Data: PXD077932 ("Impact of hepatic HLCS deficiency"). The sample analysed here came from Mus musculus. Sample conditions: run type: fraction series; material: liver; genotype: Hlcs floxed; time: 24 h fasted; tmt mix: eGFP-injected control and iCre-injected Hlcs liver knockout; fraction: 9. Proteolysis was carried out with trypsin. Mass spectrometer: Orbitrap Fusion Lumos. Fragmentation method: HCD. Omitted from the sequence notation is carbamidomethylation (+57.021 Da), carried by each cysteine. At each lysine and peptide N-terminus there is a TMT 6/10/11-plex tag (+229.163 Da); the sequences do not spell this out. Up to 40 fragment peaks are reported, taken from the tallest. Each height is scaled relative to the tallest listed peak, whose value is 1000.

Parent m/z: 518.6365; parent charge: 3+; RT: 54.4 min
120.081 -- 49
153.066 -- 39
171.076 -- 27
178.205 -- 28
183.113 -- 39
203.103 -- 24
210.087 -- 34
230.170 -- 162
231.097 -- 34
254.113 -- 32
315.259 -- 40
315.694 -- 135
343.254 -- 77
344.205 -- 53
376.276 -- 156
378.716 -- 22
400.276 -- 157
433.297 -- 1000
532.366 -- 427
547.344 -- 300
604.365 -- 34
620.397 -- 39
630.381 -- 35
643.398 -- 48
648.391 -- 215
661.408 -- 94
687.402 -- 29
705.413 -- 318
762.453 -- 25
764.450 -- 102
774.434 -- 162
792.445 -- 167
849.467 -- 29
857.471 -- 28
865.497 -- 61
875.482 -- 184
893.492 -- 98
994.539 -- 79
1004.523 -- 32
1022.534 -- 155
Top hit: IGFTGSTEVGK
Estimated confidence: very strong
Modified residues: only the fixed ones
Elemental formula: C64[13C]8H118N14[15N]2O21
Precursor mass error: +0.7 ppm
Intensity explained: 89%
Cleavages seen: 10 of 10
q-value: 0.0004
Protein's organism: Mus musculus
Order not shown by the fragments: none
Assigned peaks: 433.297: y2 | 532.366: y3 | 705.413: b5 | 547.344: b3 | 648.391: b4 | 875.482: b7-H2O | 792.445: b6 | 774.434: b6-H2O | 230.170: tag ion | 400.276: b2 | 376.276: y1 | 1022.534: b8 | 764.450: a6 | 893.492: b7 | 661.408: y4 | 994.539: a8 | 343.254: b1 | 865.497: a7 | 120.081: F immonium | 643.398: y4-H2O | 315.259: a1 | 620.397: a4 | 630.381: b4-H2O | 231.097: int TE | 1004.523: b8-H2O | 687.402: b5-H2O | 762.453: y5 | 203.103: int TE-CO